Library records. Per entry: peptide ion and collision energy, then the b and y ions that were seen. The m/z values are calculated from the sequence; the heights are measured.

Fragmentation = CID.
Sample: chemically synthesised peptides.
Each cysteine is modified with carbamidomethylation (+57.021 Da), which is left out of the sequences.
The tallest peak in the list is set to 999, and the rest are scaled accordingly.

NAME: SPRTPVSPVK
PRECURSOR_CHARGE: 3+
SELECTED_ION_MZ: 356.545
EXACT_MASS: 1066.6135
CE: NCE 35
       m/z          I        Ion
   147.113         43         y1
   171.100         11       b3^2
   172.121         43       y3^2
   185.092         21         b2
   215.637        183       y4^2
   221.624         54       b4^2
   246.181         21         y2
   270.150        279       b5^2
   313.697        183       y6^2
   319.685        580       b6^2
   341.193         54         b3
   343.234        301         y3
   363.201         32       b7^2
   364.221         21       y7^2
   411.727         43       b8^2
   430.266        999         y4
   442.241        215         b4
   461.261         54       b9^2
   490.798        161       y9^2
   529.334         75         y5
   626.387         32         y6
   638.362         86         b6
   725.394         21         b7

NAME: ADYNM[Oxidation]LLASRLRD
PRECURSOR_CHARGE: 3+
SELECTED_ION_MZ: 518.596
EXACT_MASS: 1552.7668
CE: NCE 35
       m/z          I        Ion
   187.071         72         b2
   323.685         62       y5^2
   350.135         31         b3
   359.204        371       y6^2
   403.230         21         y3
   415.746        113       y7^2
   464.178         21         b4
   472.288        165       y8^2
   545.805        196       y9^2
   576.279         21      b10^2
   602.827        453      y10^2
   611.213         21         b5
   684.359        999      y11^2
   724.297         62         b6
   741.872        330      y12^2
   837.381         21         b7

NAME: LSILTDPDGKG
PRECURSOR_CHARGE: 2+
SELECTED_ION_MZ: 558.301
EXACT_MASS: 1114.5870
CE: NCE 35
       m/z          I        Ion
   201.123         70         b2
   261.156         40         y3
   314.207        110         b3
   345.159         40       y7^2
   376.183         20         y4
   401.701         30       y8^2
   427.292        170         b4
   458.243        190       y9^2
   473.235        290         y5
   501.759        180      y10^2
   520.785        579      b10^2
   528.339        999         b5
   588.262        220         y6
   643.366        240         b6
   689.310        579         y7
   740.419         30         b7
   802.394        280         y8
   855.446         40         b8
   912.467         40         b9
   915.478        160         y9
  1002.510         40        y10

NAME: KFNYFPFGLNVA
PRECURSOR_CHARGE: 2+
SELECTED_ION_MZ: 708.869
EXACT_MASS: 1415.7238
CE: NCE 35
       m/z          I        Ion
   303.166         30         y3
   416.250         10         y4
   473.272         30         y5
   553.277        230         b4
   557.790         60       b9^2
   614.811        150      b10^2
   620.340         50         y6
   664.345        999      b11^2
   700.345        649         b5
   717.393        290         y7
   797.398         20         b6
   864.461        190         y8
   944.466        120         b7
  1001.488         30         b8
  1027.525         30         y9
  1114.572        180         b9
  1141.568         10        y10
  1228.615         90        b10

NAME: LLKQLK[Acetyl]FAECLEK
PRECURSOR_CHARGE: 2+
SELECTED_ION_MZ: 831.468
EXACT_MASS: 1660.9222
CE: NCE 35
       m/z          I        Ion
   276.155         20         y2
   355.270         30         b3
   389.239         40         y3
   483.329        140         b4
   492.816         10       b8^2
   549.270        190         y4
   557.337         10       b9^2
   596.413        100         b5
   637.352         20      b10^2
   654.337         30      y10^2
   678.313        170         y5
   693.894         10      b11^2
   718.384        999      y11^2
   749.350        330         y6
   758.416         90      b12^2
   766.519        300         b6
   774.926        100      y12^2
   896.418        569         y7
   913.587        140         b7
   984.624        120         b8
  1066.524        509         y8
  1113.667        160         b9
  1179.608        420         y9
  1273.697         40        b10
  1307.666        519        y10
  1386.781         80        b11
  1435.761         60        y11
  1515.824        110        b12

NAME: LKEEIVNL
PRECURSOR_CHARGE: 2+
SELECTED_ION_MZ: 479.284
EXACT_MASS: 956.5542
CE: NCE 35
       m/z          I        Ion
   242.186        130         b2
   246.145        529         y2
   345.213        370         y3
   356.716         20       b6^2
   371.229         40         b3
   413.737        250       b7^2
   422.742         40       y7^2
   458.297        160         y4
   500.271        190         b4
   587.340         30         y5
   613.356        519         b5
   712.424        999         b6
   716.383        200         y6
   826.467        390         b7
   844.477         50         y7

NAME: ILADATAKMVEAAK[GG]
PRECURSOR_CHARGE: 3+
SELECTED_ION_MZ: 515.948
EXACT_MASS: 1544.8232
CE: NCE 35
       m/z          I        Ion
   227.175         80         b2
   261.156         80         y1
   298.213         10         b3
   332.193         40         y2
   403.230         30         y3
   413.239         10         b4
   532.273         30         y4
   567.303         30      y10^2
   572.308         10      b11^2
   607.826         30      b12^2
   624.816         60      y11^2
   643.345         20      b13^2
   660.335        999      y12^2
   716.877        110      y13^2

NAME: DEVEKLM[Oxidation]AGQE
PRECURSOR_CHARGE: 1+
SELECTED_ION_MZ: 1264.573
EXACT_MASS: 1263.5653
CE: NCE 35
       m/z          I        Ion
   404.178         30         y4
   473.188        150         b4
   551.213         40         y5
   601.283        180         b5
   664.297        150         y6
   714.367        999         b6
   792.392        380         y7
   861.402        609         b7
   921.435        260         y8
   932.439        559         b8
   989.461        230         b9
  1020.503        320         y9
  1117.519        819        b10
  1149.546        549        y10

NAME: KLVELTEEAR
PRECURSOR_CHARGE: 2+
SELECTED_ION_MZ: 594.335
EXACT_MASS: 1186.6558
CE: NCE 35
       m/z          I        Ion
   175.119         20         y1
   242.186         60         b2
   246.156        290         y2
   341.255         80         b3
   342.718         40       b6^2
   375.199         90         y3
   407.239         20       b7^2
   424.211         10       y7^2
   470.297         60         b4
   504.241        120         y4
   583.381        110         b5
   605.289        380         y5
   684.429         40         b6
   718.373        450         y6
   813.472         60         b7
   847.416        639         y7
   942.514        310         b8
   946.484        999         y8
  1013.551         40         b9
  1059.568        599         y9

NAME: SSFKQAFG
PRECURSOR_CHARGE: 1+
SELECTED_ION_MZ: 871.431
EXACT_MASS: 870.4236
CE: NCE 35
       m/z          I        Ion
   322.140         10         b3
   422.203         30         y4
   450.235         90         b4
   550.298         80         y5
   578.293        380         b5
   649.330        519         b6
   697.367        110         y6
   796.399        999         b7

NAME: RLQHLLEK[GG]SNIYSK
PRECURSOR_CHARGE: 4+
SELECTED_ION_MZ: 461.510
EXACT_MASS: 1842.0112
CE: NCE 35
       m/z          I        Ion
   135.600         20       b2^2
   147.113         50         y1
   199.108         40       y3^2
   199.629         30       b3^2
   234.145        120         y2
   254.498         90       b6^3
   255.650         30       y4^2
   268.159        190       b4^2
   270.192         10         b2
   312.671         40       y5^2
   318.507         10       y7^3
   324.701        390       b5^2
   356.187         20       y6^2
   361.521         50       y8^3
   378.224        130       b8^3
   381.243        210       b6^2
   397.208        999         y3
   398.251        470         b3
   399.215        370       y9^3
   407.235        270       b9^3
   436.910         70      y10^3
   445.764        629       b7^2
   477.256        430       y7^2
   482.944        420      b11^3
   510.292        569         y4
   535.310        430         b4
   537.298        130      b12^3
   541.777         70       y8^2
   562.977         20      y13^3
   566.833        170       b8^2
   598.320        509       y9^2
   610.349        160       b9^2
   624.335        210         y5
   648.394         70         b5
   654.862         70      y10^2
   667.370        100      b10^2
   711.367        100         y6
   723.912        110      b11^2
   761.478         30         b6
   805.444         10      b12^2
   890.521         10         b7
   953.505         10         y7

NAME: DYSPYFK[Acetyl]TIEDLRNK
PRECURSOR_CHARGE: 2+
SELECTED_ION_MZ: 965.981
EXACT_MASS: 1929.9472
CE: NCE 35
       m/z          I        Ion
   417.257         40         y3
   494.775         10       y8^2
   530.341        250         y4
   579.279         20       b9^2
   626.246         10         b5
   645.368        140         y5
   653.362         80      y10^2
   734.893         20      y11^2
   773.314         40         b6
   774.410        270         y6
   783.420        999      y12^2
   826.936        350      y13^2
   887.495         90         y7
   892.928         10      b14^2
   908.467        869      y14^2
   943.420         70         b7
   988.542        210         y8
  1044.467         30         b8
  1157.551         30         b9
  1158.648        200         y9
  1286.594         30        b10
  1305.716        120        y10
  1401.621         40        b11
  1468.779         20        y11
  1514.705         10        b12
  1565.832         60        y12
  1670.806         30        b13

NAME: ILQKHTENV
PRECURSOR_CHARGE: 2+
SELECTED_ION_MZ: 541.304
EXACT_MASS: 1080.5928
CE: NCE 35
       m/z          I        Ion
   227.175        210         b2
   232.129        180         y2
   242.168         40       b4^2
   355.234        120         b3
   361.172         60         y3
   425.743        110       b7^2
   428.220        360       y7^2
   462.219         80         y4
   483.329        999         b4
   484.762        719       y8^2
   599.278        200         y5
   620.388         30         b5
   721.436        160         b6
   727.373        350         y6
   850.478        400         b7
   855.432        539         y7
   968.516         30         y8